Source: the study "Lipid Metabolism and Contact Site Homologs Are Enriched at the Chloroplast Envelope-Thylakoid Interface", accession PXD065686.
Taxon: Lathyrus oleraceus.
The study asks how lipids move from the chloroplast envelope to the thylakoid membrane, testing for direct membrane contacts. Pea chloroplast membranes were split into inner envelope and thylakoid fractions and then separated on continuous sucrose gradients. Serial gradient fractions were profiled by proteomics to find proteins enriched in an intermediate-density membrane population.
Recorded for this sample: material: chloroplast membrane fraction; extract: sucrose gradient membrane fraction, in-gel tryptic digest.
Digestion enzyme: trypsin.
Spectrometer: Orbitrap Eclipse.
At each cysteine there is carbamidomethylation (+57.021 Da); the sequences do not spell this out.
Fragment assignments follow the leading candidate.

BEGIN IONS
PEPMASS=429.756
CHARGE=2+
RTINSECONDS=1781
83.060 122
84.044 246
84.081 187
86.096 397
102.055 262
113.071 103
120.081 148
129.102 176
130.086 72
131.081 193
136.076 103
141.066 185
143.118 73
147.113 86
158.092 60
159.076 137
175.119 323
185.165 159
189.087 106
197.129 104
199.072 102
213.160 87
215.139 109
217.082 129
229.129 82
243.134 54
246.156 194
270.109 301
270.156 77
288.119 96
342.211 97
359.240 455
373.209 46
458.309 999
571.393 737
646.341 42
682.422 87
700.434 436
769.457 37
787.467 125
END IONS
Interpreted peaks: [(175.119, "y1+ +R"), (246.156, "y2+ +A"), (359.240, "y3+ +L"), (458.309, "y4+ +V"), (571.393, "y5+ +I"), (700.434, "y6+ +E"), (787.467, "y7+ +S"), (159.076, "b2+ +AS"), (288.119, "b3+ +E"), (158.092, "y1-NH3+"), (229.129, "y2-NH3+"), (342.211, "y3-NH3+"), (682.422, "y6-H2O+"), (769.457, "y7-H2O+"), (141.066, "b2-H2O+"), (270.109, "b3-H2O+"), (131.081, "a2+"), (185.165, "int. IV-CO"), (189.087, "int. SE-CO"), (199.072, "int. SE-H2O"), (213.160, "int. IV"), (215.139, "int. EI-CO"), (217.082, "int. SE"), (243.134, "int. EI"), (84.044, "Imm-E-H2O"), (86.096, "Imm-L/I"), (102.055, "Imm-E")]
Proposed sequence: ASEIVLAR
Confidence: 0.99
Mods: none
Calculated monoisotopic mass: 857.4971 Da
Backbone bonds with an ion: 7 of 7
Protein's organism: Pisum sativum
Neutral mass: 857.497 Da